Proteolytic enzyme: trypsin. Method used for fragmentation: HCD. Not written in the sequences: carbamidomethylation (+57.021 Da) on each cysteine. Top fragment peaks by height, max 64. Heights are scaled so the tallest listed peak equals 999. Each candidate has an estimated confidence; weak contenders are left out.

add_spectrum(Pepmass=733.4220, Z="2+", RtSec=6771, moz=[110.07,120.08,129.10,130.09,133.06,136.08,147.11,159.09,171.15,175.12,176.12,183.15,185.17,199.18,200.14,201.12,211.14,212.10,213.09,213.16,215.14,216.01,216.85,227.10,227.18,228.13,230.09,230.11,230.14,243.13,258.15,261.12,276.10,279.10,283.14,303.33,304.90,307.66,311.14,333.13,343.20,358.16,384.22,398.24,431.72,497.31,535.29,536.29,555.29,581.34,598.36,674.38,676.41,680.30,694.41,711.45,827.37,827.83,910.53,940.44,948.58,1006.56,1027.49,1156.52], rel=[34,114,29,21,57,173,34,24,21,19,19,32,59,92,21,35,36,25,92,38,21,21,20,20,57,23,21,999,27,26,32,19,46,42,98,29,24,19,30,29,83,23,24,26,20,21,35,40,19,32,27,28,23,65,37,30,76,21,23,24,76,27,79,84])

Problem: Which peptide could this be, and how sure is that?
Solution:
1. LLGNVTIAQGGVLPN (0.99)

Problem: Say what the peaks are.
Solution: y1 (133.06), int. LP-CO (183.15), int. VL-CO (185.17), a2 (199.18), int. VT (201.12), int. LP (211.14), y2-H2O (212.10), y2-NH3 (213.09), int. VL (213.16), int. TI (215.14), b2 (227.18), y2 (230.11), y3 (343.20), int. LGNV (384.22), b4 (398.24), b5 (497.31), b6 (598.36), b7-NH3 (694.41), b7 (711.45), b9 (910.53), b11-H2O (1006.56)

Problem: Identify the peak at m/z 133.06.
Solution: The peak at m/z 133.06 belongs to y1, i.e. the last residue (N), charge 1+.

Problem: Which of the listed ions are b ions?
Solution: b2, b4, b5, b6, b7 and b9.

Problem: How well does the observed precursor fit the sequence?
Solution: The deviation from the calculated m/z of 733.4223 is -0.4 ppm.

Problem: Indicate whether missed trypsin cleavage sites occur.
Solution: Missed sites: 0.